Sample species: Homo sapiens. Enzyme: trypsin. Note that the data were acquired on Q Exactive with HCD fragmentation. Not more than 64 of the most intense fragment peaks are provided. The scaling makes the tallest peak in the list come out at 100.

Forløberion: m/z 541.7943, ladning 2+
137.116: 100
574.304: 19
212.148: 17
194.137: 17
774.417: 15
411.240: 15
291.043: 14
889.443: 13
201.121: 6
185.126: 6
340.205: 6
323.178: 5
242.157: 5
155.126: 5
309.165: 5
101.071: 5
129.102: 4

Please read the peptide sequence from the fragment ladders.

For the precursor at m/z 541.7943 in charge state 2+, the neutral mass is 1081.574 Da.

y ladder, starting at 19.018 for water plus a proton, read from the C-terminus:
y1 155.126: +136.108 = K(+8.01)
y2 212.148: +57.022 = G
y3 340.205: +128.057 = Q
y4 411.240: +71.035 = A
y5 574.304: +163.064 = Y
y7 774.417: +200.113 = a gap consistent with L/I + S, or T + V
y8 889.443: +115.026 = D
Delta mass, final y ion to intact peptide (MH+): 193.14 = an open gap

We read the b series from the N-terminus, starting from a proton (1.007):
b(n) 194.137: +193.130 = an open gap
b(n) 309.165: +115.028 = D

So far the sequence reads <gap 193.130>D<gap 200.113>YAQGK(+8), with masses in place of the unread parts.

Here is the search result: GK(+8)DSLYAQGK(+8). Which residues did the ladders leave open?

193.130: GK(+8), 193.131 by calculation
200.113: SL, 200.116 by calculation
Calculated mass 1081.574 Da; observed 1081.574 Da.

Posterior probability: 99%
Annotation:
immonium Q	101.071
y1-H2O	137.116
y1	155.126
b2	194.137
internal-SL	201.121
y2	212.148
b3	309.165
y3-NH3	323.178
y3	340.205
y4	411.240
y5	574.304
y7	774.417
y8	889.443